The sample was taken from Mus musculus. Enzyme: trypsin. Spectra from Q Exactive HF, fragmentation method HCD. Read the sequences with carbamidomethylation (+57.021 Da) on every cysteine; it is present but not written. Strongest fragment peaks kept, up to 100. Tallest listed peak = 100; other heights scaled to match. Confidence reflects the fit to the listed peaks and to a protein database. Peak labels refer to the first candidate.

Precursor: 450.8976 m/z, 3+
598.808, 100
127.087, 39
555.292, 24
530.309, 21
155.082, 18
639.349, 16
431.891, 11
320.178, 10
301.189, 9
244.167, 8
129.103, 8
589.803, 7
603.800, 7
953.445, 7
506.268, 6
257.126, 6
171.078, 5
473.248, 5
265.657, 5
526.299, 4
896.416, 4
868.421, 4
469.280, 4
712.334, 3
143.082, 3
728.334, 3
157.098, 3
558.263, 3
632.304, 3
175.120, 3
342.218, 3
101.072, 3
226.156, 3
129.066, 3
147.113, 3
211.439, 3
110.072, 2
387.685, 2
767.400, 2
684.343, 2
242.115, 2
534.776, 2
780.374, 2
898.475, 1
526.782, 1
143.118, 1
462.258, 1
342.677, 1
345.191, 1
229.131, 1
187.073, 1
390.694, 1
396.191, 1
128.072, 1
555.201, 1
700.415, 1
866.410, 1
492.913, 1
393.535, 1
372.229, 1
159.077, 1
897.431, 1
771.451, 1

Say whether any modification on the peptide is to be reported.
Yes. Reportable: oxidation on P9.

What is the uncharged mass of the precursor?
1349.671 Da, which is the difference m/z − 1.00728 multiplied by 3.

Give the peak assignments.
147.113: y1 +K, 244.167: y2 +P, 301.189: y3 +G, 372.229: y4 +A, 469.280: y5 +P, 526.299: y6 +G, 639.349: y7 +P[+15.9949], 320.178: y7²⁺, 767.400: y9 +GA, 462.258: y10²⁺ +R, 526.782: y11²⁺ +E, 555.292: y12²⁺ +G, 598.808: y13²⁺ +S, 431.891: y14³⁺ +P, 155.082: b2 +GP, 242.115: b3 +S, 712.334: b8, 129.103: y1-H2O, 226.156: y2-H2O, 589.803: y13-H2O²⁺, 127.087: a2, 684.343: a8, 101.072: internal GA-CO, 129.066: internal GA, 143.082: internal P[+15.9949]G-CO, 159.077: internal GE-CO, 171.078: internal P[+15.9949]G, 187.073: internal GE, 396.191: internal P[+15.9949]GPAG

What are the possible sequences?
GPSGERGAP[+15.9949]GPAGPK - 0.90